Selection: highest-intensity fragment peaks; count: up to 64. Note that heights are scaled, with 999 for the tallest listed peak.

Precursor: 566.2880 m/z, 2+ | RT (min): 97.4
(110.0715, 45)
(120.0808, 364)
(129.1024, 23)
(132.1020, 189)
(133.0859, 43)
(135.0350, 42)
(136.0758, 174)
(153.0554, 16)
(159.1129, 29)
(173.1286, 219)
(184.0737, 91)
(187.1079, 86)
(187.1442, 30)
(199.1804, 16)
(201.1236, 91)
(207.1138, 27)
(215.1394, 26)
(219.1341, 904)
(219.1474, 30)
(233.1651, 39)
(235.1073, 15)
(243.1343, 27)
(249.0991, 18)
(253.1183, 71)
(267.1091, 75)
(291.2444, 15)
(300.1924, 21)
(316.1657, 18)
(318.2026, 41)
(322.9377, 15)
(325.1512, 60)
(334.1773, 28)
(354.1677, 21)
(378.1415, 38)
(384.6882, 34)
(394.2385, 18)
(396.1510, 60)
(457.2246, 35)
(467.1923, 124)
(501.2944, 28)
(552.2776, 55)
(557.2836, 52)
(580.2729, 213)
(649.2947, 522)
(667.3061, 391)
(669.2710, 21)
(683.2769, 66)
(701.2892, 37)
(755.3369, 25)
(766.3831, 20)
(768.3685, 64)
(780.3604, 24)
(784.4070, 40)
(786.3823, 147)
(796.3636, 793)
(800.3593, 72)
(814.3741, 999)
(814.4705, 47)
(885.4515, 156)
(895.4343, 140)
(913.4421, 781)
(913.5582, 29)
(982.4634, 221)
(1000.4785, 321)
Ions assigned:
  110.0715 immonium H
  120.0808 immonium F
  132.1020 y1
  159.1129 internal VS-CO
  187.1079 internal VS
  201.1236 y2-H2O
  207.1138 internal SF-CO
  219.1341 y2
  235.1073 internal SF
  249.0991 b2-H2O
  267.1091 b2
  300.1924 y3-H2O
  316.1657 internal SFV-H2O
  318.2026 y3
  325.1512 b6-H2O++
  334.1773 internal SFV
  378.1415 b3-H2O
  396.1510 b3
  457.2246 b8++
  467.1923 b4
  552.2776 a5
  557.2836 prec-H2O++
  580.2729 b5
  649.2947 b6-H2O
  667.3061 b6
  786.3823 a7
  796.3636 b7-H2O
  814.3741 b7
  885.4515 a8
  895.4343 b8-H2O
  913.4421 b8
  982.4634 b9-H2O
  1000.4785 b9
Ranking: {"HEEALSFVSL": 0.99}
PTMs: none | Formula: C51H78N12O17 | Precursor mass error: +0.6 ppm | Cleavages seen: 8 of 9 | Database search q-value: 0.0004 | Order not fixed by the main ion series: H1-E2

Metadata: Organism(s): Homo sapiens. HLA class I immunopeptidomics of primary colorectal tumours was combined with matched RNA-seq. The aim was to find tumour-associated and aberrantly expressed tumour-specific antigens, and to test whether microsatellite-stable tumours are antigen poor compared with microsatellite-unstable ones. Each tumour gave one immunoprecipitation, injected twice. Recorded for this sample: material: primary tumor tissue (colon); clinical group: colorectal adenocarcinoma; extract: HLA class I peptides (W6/32 immunoprecipitation). These are peptides measured without any protease digest. The measurements were made on Orbitrap Ascend.